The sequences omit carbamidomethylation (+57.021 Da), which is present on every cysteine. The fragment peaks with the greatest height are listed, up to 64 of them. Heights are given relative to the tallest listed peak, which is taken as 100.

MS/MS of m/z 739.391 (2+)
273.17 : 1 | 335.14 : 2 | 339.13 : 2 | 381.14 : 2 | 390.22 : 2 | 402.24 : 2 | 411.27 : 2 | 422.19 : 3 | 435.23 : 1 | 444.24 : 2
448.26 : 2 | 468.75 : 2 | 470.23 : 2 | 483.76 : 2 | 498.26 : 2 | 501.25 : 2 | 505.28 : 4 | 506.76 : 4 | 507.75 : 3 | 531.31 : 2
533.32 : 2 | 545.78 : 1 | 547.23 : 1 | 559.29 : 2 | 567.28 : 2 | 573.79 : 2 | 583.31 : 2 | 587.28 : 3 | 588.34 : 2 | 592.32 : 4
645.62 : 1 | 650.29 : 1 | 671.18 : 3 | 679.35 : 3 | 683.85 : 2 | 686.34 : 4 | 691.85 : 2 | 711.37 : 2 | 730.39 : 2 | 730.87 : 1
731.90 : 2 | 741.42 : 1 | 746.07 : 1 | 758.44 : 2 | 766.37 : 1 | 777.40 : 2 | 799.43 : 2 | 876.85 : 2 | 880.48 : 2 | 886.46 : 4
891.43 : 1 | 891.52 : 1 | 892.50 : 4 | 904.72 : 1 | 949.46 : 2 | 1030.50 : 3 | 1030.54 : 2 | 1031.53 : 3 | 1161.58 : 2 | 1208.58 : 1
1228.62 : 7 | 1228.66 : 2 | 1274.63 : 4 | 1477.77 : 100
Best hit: RN(+0.98)DTVVLSSGMIGK
Conf.: 95%
Mods: deamidation on N2
Chemical formula: C61H108N18O22S
Explained intensity: 59%
Source protein: Sec translocon accessory complex subunit YajC (CCNA_02071, A0A0H3CB17)
Residues: 47-60
Measured neutral mass: 1476.767 Da
Residues the ladder does not order: R1-V5, M11-I12, G13-K14
Fragment annotation: {"precursor": 1477.77, "y6": 592.32, "b12": 1274.63, "b8": 886.46, "y5": 505.28, "b6": 686.34, "b10-H2O^2": 506.76, "b10": 1030.50, "y7": 679.35, "b5": 587.28, "b7": 799.43, "y4": 448.26, "precursor-H2O^2": 730.39, "precursor-NH3^2": 730.87}

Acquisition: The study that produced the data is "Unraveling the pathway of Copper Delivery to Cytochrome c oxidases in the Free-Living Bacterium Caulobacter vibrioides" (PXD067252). The biological material was derived from Caulobacter vibrioides NA1000. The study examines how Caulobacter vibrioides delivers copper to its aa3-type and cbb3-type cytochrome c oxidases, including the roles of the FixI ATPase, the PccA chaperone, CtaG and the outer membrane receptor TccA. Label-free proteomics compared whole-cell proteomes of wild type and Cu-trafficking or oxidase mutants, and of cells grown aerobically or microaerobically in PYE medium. Experimental condition: strain: NA1000; material: whole cells. Enzyme used for proteolysis: trypsin. MS/MS acquired on timsTOF Pro.